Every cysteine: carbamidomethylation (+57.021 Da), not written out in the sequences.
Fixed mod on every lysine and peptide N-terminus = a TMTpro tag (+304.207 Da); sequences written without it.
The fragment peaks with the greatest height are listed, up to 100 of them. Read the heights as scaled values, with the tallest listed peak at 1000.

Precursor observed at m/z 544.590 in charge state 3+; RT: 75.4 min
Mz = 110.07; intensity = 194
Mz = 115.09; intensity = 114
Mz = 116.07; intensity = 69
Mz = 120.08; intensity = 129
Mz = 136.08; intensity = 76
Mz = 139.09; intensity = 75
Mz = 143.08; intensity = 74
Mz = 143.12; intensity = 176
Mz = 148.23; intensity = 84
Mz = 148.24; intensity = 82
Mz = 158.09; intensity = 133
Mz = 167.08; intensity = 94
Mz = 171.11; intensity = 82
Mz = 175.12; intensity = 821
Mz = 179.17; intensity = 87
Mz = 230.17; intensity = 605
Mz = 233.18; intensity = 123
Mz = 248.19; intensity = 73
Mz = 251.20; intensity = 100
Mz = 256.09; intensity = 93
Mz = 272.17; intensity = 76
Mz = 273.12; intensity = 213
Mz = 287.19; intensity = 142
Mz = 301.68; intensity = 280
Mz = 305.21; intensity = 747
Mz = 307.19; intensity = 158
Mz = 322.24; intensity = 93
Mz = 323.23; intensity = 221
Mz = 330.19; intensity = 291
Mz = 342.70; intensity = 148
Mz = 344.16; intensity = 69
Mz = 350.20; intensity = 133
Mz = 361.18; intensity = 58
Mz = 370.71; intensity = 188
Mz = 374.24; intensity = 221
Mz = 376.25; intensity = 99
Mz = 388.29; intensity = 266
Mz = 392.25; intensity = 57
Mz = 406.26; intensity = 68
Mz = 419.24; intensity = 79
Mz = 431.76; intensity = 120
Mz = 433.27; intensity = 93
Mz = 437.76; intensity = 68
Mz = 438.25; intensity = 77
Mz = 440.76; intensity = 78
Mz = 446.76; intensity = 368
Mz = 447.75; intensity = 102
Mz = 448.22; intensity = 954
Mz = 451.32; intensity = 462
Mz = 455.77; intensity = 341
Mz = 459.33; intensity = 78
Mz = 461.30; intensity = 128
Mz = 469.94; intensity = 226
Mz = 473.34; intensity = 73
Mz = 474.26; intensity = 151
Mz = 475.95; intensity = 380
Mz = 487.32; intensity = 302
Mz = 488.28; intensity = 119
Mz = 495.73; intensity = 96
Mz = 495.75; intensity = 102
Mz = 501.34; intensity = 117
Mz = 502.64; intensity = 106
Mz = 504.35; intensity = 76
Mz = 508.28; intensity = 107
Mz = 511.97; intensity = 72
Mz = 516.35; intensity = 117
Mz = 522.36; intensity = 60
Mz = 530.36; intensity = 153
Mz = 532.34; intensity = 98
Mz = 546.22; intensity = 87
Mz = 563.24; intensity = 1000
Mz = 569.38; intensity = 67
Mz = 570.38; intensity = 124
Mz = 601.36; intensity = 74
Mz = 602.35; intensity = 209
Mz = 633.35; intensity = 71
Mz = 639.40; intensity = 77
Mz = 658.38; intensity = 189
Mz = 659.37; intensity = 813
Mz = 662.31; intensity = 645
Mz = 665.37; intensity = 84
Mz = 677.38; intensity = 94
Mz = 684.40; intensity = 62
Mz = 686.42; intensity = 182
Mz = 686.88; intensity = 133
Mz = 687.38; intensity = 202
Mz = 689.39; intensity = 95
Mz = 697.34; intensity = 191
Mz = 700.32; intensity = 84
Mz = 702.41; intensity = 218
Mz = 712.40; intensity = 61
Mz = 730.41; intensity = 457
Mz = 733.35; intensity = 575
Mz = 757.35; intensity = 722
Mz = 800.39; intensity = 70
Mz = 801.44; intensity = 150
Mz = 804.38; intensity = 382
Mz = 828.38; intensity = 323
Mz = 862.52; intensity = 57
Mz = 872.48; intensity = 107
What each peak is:
m/z 175.12: y1 +R
m/z 361.18: y3 +AD
m/z 448.22: y4 +S
m/z 563.24: y5 +D
m/z 662.31: y6 +V
m/z 733.35: y7 +A
m/z 804.38: y8 +A
m/z 700.32: b3 +S(ph)LD
m/z 757.35: b4 +G
m/z 828.38: b5 +A
m/z 158.09: y1-NH3
m/z 273.12: y2-NH3
m/z 344.16: y3-NH3
m/z 546.22: y5-NH3
m/z 487.32: b2-H3PO4
m/z 602.35: b3-H3PO4
m/z 659.37: b4-H3PO4
m/z 730.41: b5-H3PO4
m/z 801.44: b6-H3PO4
m/z 872.48: b7-H3PO4
m/z 800.39: a5
m/z 115.09: int. AA-CO
m/z 143.08: int. AA
m/z 143.12: int. AV-CO
m/z 171.11: int. AV
m/z 305.21: whole tag
Proposed peptide: S(ph)LDGAAAVDSADR, 99%
Modified residues: phosphorylation on S1 | Calculated mass: 1630.7524 Da | Intensity explained: 47% | Cleavages seen: 9 of 12 | Organism: Homo sapiens | Precursor neutral mass: 1630.748 Da | Order not fixed by the main ion series: S1-D3, A11-D12

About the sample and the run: Sample: Homo sapiens. The sample: material: cortical organoids. The protease here was trypsin. Spectra were recorded on Orbitrap Fusion Lumos using HCD fragmentation.